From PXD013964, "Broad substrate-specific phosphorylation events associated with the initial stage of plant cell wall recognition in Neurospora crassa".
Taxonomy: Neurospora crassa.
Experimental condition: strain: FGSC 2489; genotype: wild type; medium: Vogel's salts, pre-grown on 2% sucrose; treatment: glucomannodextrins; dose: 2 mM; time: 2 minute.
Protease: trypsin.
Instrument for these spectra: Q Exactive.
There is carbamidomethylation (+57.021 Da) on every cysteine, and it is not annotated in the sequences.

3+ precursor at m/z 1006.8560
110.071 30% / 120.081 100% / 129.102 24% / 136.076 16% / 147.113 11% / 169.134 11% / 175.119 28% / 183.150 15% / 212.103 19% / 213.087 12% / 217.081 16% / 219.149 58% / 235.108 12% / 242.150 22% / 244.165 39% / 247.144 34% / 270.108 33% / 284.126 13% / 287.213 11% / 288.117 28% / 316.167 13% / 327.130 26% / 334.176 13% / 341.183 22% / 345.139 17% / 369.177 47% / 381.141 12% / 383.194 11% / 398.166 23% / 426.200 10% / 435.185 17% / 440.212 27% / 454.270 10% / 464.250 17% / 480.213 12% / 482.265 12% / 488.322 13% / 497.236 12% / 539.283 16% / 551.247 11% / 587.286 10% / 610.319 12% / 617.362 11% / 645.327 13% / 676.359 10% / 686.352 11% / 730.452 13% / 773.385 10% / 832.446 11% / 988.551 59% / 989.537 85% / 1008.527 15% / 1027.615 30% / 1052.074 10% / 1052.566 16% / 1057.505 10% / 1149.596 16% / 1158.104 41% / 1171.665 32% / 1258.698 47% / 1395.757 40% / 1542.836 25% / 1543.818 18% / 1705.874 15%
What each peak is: 175.119 is y1; 488.322 is y4; 617.362 is y5; 730.452 is y6; 1027.615 is y9; 1171.665 is y11; 1258.698 is y12; 1395.757 is y13; 1542.836 is y14; 1705.874 is y15; 1052.074 is y19++; 1158.104 is y21++; 247.144 is b2; 334.176 is b3; 1149.596 is y21-NH3++; 316.167 is b3-H2O; 686.352 is b7-H2O; 219.149 is a2; 213.087 is int. PD; 217.081 is int. SE; 235.108 is int. FS; 242.150 is int. IQ; 270.108 is int. PDG; 288.117 is int. SEA; 345.139 is int. SEAG; 369.177 is int. PDGV; 383.194 is int. GLPD; 435.185 is int. FSEA; 610.319 is int. PDGVIQ; 110.071 is imm. H; 120.081 is imm. F; 136.076 is imm. Y
Possible peptides:
- VFSEAGLPDGVIQYFHSGSPTVIETIVR - 0.99
Modifications: none | Chemical formula: C138H212N34O42 | Precursor error: -1.2 ppm | Share of listed intensity explained: 58% | Bonds covered: 14 of 27 | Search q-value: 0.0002 | Protein match: aldehyde dehydrogenase (NAD(+)) (NCU08669, Q7S8W6) | Organism: Neurospora crassa | Observed mass: 3017.546 Da